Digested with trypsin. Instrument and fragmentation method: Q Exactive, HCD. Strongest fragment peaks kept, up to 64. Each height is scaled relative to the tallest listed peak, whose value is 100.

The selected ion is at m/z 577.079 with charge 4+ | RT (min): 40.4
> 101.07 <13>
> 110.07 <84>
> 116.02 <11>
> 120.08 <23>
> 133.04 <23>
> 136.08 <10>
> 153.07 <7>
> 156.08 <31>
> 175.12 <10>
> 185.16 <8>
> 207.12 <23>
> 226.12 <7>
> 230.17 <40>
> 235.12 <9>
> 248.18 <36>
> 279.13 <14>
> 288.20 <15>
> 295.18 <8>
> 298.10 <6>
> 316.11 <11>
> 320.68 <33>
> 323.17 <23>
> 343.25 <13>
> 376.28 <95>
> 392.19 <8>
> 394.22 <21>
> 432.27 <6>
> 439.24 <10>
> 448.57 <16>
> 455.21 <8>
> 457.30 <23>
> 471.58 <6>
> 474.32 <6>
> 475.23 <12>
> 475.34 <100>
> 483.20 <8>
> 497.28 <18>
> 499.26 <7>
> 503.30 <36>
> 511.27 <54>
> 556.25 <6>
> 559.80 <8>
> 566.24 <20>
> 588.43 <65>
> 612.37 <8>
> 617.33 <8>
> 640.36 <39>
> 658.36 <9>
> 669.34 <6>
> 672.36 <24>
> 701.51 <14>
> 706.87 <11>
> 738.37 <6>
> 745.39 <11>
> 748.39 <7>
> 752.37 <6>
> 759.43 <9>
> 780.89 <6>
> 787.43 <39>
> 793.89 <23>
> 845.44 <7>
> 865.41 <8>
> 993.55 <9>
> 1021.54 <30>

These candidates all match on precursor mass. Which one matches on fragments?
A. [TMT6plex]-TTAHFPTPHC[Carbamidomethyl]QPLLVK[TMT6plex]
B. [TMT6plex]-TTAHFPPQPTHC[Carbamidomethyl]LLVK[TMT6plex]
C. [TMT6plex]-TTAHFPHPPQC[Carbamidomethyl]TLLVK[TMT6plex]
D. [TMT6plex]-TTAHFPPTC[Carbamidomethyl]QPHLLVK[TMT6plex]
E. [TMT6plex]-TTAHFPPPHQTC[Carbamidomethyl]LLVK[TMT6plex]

The answer is C, [TMT6plex]-TTAHFPHPPQC[Carbamidomethyl]TLLVK[TMT6plex].

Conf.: 99%
Interpreted peaks:
| m/z | ion |
|---|---|
| 101.07 | imm(Q) |
| 110.07 | imm(H) |
| 120.08 | imm(F) |
| 133.04 | imm(C(cam)) |
| 207.12 | int(PH-CO) |
| 226.12 | int(PQ) |
| 230.17 | cleaved tag |
| 235.12 | int(PH) |
| 320.68 | b4 2+ |
| 323.17 | int(PPQ) |
| 376.28 | y1 |
| 394.22 | b5 2+ |
| 432.27 | b2 |
| 448.57 | b10 3+ |
| 475.34 | y2 |
| 483.20 | int(PPQC[Carbamidomethyl]) |
| 503.30 | b3 |
| 511.27 | b7 2+ |
| 559.80 | b8 2+ |
| 588.43 | y3 |
| 612.37 | a4 |
| 640.36 | b4 |
| 672.36 | b10 2+ |
| 701.51 | y4 |
| 752.37 | b11 2+ |
| 759.43 | a5 |
| 787.43 | b5 |
| 793.89 | b12-H2O 2+ |
| 993.55 | a7 |
| 1021.54 | b7 |